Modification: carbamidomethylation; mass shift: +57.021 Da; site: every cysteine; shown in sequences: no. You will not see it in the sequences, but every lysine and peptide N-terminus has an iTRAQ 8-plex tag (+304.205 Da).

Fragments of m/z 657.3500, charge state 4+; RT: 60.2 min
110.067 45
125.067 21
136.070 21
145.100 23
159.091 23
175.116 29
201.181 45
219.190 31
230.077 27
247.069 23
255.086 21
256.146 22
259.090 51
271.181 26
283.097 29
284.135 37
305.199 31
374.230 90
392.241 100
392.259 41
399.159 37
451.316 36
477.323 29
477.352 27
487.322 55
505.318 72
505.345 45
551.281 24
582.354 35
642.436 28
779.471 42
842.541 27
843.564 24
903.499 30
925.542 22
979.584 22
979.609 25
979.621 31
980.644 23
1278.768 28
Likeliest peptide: SLPWDNAEMDAIHSLQLILR [strong]
Mods: only the fixed ones; Elemental formula: C110[13C]7H188N31[15N]O34S; Monoisotopic mass: 2625.3892 Da; Precursor error: -6.9 ppm; Explained intensity: 27%; Source protein: Phytochrome (phyB, A0A109NWZ2); Observed mass: 2625.371 Da; Stretches of unproven order: L2-D5, N6-M9, D10-I12, S14-L15, Q16-L19
Assignments: 175.116 (y1), 642.436 (y5), 842.541 (y7), 979.609 (y8), 1278.768 (y11), 392.241 (b1), 903.499 (b5), 271.181 (y2-NH3), 487.322 (b2-H2O), 159.091 (imm W)

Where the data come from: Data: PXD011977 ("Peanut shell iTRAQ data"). Organism of origin: Arachis hypogaea. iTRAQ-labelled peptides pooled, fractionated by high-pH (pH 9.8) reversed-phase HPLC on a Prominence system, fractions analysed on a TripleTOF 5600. Sample details: run type: fraction series; material: shell; extract: high-pH reversed-phase peptide fraction; itraq channels: mixed treatment conditions. Digestion was done with trypsin. Spectra from TripleTOF 5600.